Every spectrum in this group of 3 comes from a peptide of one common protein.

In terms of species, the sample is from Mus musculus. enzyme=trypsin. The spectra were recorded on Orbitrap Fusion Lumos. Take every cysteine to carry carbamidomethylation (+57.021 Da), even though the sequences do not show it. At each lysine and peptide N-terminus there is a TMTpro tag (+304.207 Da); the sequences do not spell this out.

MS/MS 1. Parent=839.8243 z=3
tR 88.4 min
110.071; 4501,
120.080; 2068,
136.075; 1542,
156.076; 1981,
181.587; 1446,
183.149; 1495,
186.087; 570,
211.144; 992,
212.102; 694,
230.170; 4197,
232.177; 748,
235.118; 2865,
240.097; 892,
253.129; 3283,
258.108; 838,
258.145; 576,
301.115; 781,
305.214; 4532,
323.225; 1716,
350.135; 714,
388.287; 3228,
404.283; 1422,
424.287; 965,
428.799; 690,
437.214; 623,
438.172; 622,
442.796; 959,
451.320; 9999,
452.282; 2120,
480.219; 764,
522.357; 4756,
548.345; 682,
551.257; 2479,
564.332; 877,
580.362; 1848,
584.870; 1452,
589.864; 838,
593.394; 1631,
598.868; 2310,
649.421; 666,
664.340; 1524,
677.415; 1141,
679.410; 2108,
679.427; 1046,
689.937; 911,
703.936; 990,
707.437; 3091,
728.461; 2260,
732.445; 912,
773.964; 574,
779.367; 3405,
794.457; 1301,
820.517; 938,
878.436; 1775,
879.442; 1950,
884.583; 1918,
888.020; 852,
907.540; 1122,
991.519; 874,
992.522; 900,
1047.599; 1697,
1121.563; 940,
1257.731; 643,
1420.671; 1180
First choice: FKPNTPIGM(+15.99)LDVEK
Estimated confidence: 99%
Alternative assignments: none
What each peak is: {"120.080": "imm F", "305.214": "cleaved tag", "424.287": "a(1)", "442.796": "b(2)(2+)", "451.320": "y(1)", "452.282": "b(1)", "548.345": "b(4)(2+)", "580.362": "y(2)", "589.864": "b(5)-18(2+)", "598.868": "b(5)(2+)", "679.427": "y(3)", "703.936": "b(7)(2+)", "732.445": "b(8)(2+)", "794.457": "y(4)", "884.583": "b(2)", "907.540": "y(5)", "1047.599": "y(7)-64", "1257.731": "y(9)-64"}

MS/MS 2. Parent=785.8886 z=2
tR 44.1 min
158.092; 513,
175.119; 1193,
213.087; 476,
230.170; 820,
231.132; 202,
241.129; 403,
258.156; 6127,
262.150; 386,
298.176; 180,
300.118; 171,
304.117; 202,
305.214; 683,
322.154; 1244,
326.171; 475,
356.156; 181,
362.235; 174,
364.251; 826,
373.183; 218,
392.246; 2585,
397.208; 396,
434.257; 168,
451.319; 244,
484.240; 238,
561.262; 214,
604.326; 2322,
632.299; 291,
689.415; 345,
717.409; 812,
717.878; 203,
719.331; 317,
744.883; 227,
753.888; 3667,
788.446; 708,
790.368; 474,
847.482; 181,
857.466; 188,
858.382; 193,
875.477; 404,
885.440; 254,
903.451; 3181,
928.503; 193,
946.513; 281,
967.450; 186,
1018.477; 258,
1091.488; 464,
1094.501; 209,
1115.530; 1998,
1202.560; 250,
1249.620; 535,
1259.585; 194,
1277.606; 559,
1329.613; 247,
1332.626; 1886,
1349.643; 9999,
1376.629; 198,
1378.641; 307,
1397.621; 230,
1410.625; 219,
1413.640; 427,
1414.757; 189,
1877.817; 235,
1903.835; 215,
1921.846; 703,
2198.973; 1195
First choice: SPDIASASTDM(+15.99)R
Estimated confidence: 99%
Alternative assignments: none
What each peak is: {"158.092": "y(1)-17", "175.119": "y(1)", "258.156": "y(2)-64", "305.214": "cleaved tag", "322.154": "y(2)", "326.171": "internal-PDI", "364.251": "a(1)", "373.183": "y(3)-64", "392.246": "b(1)", "397.208": "internal-PDIA", "484.240": "internal-PDIAS", "561.262": "y(5)-64", "604.326": "b(3)", "632.299": "y(6)-64", "689.415": "a(4)", "717.409": "b(4)", "719.331": "y(7)-64", "753.888": "parent-64(2+)", "788.446": "b(5)", "790.368": "y(8)-64", "847.482": "a(6)", "857.466": "b(6)-18", "875.477": "b(6)", "903.451": "y(9)-64", "928.503": "b(7)-18", "946.513": "b(7)", "967.450": "y(9)", "1018.477": "y(10)-64", "1115.530": "y(11)-64", "1249.620": "b(10)", "1378.641": "b(11)-18"}

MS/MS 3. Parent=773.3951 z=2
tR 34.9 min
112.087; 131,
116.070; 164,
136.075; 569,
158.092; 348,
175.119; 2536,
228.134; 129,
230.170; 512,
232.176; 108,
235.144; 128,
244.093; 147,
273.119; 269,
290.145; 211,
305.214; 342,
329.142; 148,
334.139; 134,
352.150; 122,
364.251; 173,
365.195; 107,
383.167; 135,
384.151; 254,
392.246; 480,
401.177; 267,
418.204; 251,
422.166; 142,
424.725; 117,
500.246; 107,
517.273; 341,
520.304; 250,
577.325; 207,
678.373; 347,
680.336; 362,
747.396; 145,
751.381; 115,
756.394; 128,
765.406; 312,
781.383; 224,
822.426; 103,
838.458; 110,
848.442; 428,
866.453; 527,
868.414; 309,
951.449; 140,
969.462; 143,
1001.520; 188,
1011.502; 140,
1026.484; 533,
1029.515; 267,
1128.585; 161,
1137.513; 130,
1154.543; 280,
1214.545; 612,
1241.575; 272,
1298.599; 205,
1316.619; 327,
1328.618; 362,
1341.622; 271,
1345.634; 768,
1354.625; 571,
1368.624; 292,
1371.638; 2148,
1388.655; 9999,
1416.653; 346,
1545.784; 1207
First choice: SQGTSTYVQDR
Estimated confidence: 99%
Alternative assignments: none
What each peak is: {"112.087": "imm R-17", "136.075": "imm Y", "158.092": "y(1)-17", "175.119": "y(1)", "273.119": "y(2)-17", "290.145": "y(2)", "305.214": "cleaved tag", "334.139": "internal-STY-18", "352.150": "internal-STY", "364.251": "a(1)", "392.246": "b(1)", "401.177": "y(3)-17", "418.204": "y(3)", "500.246": "y(4)-17", "517.273": "y(4)", "520.304": "b(2)", "577.325": "b(3)", "678.373": "b(4)", "680.336": "y(5)", "747.396": "b(5)-18", "765.406": "b(5)", "781.383": "y(6)", "838.458": "a(6)", "848.442": "b(6)-18", "866.453": "b(6)", "868.414": "y(7)", "951.449": "y(8)-18", "969.462": "y(8)", "1001.520": "a(7)", "1011.502": "b(7)-18", "1026.484": "y(9)", "1029.515": "b(7)", "1128.585": "b(8)", "1137.513": "y(10)-17", "1154.543": "y(10)", "1545.784": "parent"}

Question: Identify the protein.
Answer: Cordon-bleu protein-like 1 (Cobll1, Q3UMF0).

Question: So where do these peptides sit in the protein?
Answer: FKPNTPIGMLDVEK (156-169), SPDIASASTDMR (521-532), SQGTSTYVQDR (743-753).

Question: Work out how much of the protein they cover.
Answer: Residue count: 37 covered of 1273 total (3%).